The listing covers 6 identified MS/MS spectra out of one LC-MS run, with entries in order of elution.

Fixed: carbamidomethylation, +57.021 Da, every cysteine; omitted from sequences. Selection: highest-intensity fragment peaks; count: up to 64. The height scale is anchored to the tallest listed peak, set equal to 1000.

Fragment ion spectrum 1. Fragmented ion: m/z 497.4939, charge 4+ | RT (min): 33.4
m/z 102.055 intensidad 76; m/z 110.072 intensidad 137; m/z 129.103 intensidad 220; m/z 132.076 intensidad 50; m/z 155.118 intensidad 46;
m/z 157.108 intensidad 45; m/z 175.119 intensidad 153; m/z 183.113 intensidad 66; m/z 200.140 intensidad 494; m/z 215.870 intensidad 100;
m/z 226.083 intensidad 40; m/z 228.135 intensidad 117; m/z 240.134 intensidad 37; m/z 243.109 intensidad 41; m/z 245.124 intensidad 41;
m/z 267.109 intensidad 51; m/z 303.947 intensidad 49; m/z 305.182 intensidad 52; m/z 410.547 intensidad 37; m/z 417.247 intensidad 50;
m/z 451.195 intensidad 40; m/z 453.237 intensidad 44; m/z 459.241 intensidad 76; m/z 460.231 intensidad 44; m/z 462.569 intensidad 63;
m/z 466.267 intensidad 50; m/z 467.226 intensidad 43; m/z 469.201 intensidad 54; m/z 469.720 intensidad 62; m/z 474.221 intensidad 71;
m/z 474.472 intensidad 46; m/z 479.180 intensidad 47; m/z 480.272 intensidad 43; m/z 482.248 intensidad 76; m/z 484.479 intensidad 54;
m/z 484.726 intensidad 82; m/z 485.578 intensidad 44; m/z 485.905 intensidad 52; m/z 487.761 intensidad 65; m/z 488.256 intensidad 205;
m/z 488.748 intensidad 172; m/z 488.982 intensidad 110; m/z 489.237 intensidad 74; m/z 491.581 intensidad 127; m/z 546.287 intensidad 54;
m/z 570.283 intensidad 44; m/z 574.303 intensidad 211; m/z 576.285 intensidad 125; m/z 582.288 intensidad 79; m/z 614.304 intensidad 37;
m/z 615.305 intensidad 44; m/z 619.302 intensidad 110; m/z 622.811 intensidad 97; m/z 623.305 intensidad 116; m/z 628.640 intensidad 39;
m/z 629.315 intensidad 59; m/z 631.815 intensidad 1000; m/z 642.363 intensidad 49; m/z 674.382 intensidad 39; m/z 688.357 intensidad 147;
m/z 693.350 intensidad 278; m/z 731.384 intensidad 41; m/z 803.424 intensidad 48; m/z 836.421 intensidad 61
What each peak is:
immonium E: 102.055
immonium H: 110.072
y1-H2O: 129.103
b2-NH3: 226.083
b2: 243.109
y3: 305.182
y11+++: 410.547
y15+++: 582.288
y6: 642.363
Candidates:
* NQEEEKSGKWESLHTGK [0.90]

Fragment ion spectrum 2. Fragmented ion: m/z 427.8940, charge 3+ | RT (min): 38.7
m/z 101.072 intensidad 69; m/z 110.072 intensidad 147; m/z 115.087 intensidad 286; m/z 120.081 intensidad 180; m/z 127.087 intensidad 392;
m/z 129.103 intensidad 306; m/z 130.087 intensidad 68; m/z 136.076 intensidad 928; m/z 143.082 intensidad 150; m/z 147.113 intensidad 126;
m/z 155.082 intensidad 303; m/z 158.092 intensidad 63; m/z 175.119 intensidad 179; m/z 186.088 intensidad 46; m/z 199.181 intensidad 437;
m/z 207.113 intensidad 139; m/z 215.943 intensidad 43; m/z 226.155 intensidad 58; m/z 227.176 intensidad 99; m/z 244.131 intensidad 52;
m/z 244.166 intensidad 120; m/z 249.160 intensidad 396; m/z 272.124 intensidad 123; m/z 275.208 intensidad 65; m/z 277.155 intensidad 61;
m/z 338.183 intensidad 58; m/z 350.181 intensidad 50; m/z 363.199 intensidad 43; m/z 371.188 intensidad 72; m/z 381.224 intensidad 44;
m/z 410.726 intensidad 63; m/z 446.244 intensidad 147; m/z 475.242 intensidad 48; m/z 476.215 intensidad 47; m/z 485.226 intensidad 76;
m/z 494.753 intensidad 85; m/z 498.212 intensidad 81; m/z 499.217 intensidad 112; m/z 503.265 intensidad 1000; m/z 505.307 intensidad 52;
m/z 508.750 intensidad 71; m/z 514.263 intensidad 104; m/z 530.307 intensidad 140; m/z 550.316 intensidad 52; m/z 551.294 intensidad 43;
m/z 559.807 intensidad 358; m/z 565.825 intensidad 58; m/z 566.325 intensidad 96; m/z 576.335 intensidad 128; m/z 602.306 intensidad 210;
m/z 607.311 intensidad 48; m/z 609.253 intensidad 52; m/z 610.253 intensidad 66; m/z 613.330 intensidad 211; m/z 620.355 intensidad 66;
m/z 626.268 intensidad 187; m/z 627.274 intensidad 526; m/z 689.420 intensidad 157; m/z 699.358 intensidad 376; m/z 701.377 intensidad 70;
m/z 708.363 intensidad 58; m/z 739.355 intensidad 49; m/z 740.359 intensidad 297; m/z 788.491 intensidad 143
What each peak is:
immonium Y: 136.076
y1-NH3: 158.092
y1: 175.119
int AAT: 244.131
a2: 249.160
b2: 277.155
y2: 338.183
y7++: 410.726
y8++: 446.244
y9-NH3++: 494.753
y9++: 503.265
y10-NH3++: 551.294
y10++: 559.807
Candidates:
* YLNAATGRPYR [0.99]

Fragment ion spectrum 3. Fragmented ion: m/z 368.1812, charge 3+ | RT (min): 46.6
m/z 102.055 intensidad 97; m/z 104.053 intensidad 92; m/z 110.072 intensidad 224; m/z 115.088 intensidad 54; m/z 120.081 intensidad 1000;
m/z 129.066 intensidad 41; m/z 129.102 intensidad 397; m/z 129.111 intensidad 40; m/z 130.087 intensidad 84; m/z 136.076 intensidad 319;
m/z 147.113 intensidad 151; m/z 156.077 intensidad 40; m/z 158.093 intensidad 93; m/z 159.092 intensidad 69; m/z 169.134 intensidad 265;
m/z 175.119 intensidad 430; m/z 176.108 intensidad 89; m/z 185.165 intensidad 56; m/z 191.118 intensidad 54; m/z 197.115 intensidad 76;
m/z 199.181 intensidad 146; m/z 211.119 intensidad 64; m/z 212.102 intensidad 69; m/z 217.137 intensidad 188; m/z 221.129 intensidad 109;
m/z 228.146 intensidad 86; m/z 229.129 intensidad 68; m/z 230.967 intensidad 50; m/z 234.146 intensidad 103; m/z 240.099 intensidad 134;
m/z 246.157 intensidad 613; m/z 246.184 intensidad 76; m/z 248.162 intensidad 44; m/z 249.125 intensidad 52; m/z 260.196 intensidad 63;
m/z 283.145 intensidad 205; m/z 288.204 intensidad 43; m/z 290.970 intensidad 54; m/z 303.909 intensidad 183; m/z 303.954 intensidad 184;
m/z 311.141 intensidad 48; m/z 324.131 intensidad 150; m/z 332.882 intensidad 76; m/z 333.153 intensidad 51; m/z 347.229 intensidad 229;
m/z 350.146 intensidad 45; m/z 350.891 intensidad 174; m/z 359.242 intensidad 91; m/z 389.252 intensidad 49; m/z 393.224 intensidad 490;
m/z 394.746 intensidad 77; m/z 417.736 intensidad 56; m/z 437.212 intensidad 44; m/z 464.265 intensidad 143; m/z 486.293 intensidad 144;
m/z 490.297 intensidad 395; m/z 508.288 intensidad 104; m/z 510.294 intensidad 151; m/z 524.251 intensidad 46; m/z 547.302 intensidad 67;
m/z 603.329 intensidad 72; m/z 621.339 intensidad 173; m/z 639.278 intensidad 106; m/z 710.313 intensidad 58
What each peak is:
immonium E: 102.055
immonium H: 110.072
immonium F: 120.081
y1-NH3: 158.093
y1: 175.119
y3++: 197.115
y2-H2O: 228.146
y2-NH3: 229.129
y2: 246.157
b6-H2O++: 311.141
b3: 324.131
y3: 393.224
b4: 437.212
y4: 464.265
b5: 524.251
b6: 639.278
b7: 710.313
Candidates:
* GEHLSDAFAR [0.99]

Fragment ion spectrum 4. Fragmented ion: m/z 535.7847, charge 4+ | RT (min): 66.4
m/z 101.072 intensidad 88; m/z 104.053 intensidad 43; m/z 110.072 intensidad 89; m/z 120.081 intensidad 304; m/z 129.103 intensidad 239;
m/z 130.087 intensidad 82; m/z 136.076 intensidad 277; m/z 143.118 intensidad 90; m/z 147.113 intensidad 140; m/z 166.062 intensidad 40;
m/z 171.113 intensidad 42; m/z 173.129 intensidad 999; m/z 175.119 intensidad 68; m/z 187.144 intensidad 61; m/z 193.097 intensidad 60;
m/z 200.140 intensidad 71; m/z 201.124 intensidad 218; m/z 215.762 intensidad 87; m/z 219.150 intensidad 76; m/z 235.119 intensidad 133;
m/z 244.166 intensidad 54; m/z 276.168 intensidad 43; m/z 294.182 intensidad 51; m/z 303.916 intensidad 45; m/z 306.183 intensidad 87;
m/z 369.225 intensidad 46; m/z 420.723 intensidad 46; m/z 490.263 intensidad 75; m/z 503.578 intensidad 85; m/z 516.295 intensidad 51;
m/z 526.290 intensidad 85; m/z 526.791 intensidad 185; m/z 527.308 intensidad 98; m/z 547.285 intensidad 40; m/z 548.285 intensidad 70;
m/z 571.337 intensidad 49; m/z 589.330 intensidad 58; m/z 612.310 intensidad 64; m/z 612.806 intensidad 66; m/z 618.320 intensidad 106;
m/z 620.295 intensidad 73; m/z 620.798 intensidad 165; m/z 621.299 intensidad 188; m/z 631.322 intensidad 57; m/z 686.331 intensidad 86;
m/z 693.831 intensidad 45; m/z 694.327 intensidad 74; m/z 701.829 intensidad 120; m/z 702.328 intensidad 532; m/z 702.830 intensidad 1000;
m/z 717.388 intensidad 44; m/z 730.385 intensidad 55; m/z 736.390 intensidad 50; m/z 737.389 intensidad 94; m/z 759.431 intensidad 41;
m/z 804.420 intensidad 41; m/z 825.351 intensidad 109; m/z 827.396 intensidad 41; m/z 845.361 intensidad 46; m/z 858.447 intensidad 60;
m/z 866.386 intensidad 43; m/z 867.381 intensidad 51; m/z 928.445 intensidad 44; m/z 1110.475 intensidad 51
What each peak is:
immonium Q: 101.072
immonium M: 104.053
y1: 175.119
y2: 276.168
y4: 490.263
b10++: 548.285
b11++: 612.310
b11++ isotope: 612.806
y5: 618.320
y6: 717.388
y7: 804.420
Candidates:
* KGNKEPNPMVQLSVQDVTR [0.90]

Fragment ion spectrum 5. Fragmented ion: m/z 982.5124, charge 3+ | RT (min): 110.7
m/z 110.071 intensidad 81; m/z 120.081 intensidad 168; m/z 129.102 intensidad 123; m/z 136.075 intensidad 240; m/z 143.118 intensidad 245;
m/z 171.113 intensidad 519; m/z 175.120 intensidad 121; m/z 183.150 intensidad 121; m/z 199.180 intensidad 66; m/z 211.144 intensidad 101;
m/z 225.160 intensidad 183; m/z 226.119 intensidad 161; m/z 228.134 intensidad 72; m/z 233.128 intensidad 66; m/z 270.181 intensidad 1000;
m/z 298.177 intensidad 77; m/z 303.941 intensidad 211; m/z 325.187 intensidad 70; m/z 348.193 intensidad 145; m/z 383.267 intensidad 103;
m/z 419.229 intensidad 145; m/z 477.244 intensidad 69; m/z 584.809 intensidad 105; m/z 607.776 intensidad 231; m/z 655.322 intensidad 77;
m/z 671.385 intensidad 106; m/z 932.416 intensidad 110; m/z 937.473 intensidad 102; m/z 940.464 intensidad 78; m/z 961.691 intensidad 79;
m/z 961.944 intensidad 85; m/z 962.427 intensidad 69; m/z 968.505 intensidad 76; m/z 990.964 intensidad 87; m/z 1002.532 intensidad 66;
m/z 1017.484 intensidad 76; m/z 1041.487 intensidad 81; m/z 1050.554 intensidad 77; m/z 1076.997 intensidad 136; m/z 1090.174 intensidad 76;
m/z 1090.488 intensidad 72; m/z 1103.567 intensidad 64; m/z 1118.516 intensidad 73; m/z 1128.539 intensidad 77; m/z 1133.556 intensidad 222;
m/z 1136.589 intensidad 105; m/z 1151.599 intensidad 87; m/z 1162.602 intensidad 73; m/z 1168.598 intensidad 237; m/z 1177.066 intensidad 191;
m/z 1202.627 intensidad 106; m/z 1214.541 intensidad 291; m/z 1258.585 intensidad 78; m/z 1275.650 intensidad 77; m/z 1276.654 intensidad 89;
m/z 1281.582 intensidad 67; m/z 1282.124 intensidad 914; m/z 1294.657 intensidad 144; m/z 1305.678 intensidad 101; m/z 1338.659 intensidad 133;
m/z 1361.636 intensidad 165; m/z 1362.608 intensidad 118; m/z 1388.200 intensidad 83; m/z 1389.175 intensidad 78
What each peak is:
immonium F: 120.081
immonium Y: 136.075
a2: 143.118
b2: 171.113
y1: 175.120
int LP-CO: 183.150
int LP: 211.144
b3: 270.181
int PIS: 298.177
b4: 383.267
y11++: 607.776
y8: 932.416
y17++: 990.964
y18++: 1041.487
y19++: 1076.997
y20++: 1133.556
y21++: 1177.066
y11: 1214.541
y23++: 1282.124
y24++: 1338.659
y12: 1361.636
y25++: 1388.200
Candidates:
* AVVLPISLATTFKQDFPGQSSGFEYSR [0.90]

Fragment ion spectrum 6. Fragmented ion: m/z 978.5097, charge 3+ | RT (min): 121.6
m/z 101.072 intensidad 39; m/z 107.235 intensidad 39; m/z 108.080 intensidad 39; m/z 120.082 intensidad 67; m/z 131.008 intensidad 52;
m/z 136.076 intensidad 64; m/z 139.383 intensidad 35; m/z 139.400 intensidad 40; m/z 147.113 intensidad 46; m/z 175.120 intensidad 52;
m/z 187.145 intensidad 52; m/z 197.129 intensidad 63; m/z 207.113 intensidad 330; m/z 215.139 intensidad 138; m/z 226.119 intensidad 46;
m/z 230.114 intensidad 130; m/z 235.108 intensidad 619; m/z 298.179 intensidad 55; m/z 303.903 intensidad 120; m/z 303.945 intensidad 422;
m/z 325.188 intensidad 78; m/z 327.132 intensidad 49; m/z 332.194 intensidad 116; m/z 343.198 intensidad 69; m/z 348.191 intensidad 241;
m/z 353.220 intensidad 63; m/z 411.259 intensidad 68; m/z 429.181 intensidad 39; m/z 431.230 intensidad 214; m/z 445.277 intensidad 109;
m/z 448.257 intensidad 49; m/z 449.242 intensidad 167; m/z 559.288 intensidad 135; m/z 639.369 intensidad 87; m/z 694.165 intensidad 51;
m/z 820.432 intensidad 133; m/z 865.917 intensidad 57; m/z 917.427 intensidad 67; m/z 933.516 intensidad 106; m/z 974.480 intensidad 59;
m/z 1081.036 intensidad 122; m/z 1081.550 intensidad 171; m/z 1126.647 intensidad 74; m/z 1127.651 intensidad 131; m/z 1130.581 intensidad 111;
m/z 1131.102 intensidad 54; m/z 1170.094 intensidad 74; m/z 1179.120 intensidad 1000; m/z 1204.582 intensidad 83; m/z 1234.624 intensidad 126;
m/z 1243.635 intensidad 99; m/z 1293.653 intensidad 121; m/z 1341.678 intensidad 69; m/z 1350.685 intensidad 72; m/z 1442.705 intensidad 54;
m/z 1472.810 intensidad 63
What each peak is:
immonium Q: 101.072
immonium F: 120.082
immonium Y: 136.076
y1: 147.113
int LT-CO: 187.145
int PV: 197.129
a2: 207.113
int LT: 215.139
int QP: 226.119
int TQ: 230.114
b2: 235.108
int QPV: 325.188
y3: 332.194
int LTQ: 343.198
b3: 348.191
int PVTL: 411.259
b4-H2O: 431.230
y4: 445.277
b4: 449.242
b5-H2O: 559.288
int PVTLLD: 639.369
y15++: 917.427
y18++: 1081.036
y19++: 1130.581
y20-H2O++: 1170.094
y20++: 1179.120
y10: 1204.582
y21-NH3++: 1234.624
y22++: 1293.653
y11: 1341.678
y12: 1442.705
Candidates:
* SFLTQPVTLLDIYTHWQQTSELGQK [0.99]

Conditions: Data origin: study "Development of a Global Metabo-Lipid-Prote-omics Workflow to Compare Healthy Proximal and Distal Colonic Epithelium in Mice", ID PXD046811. The biological material was derived from Mus musculus. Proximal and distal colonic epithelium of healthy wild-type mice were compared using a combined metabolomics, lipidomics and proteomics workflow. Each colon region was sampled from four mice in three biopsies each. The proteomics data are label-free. MTBE/MeOH/NH4Cl extraction; protein pellet lysed in urea, reduced, alkylated, trypsin digested, C18 desalted; nanoLC Q Exactive HF-X, DDA, positive mode. Recorded for this sample: genotype: wild type; health: healthy. Proteolytic enzyme: trypsin. The mass spectrometer used was Q Exactive HF-X, with HCD as the fragmentation method.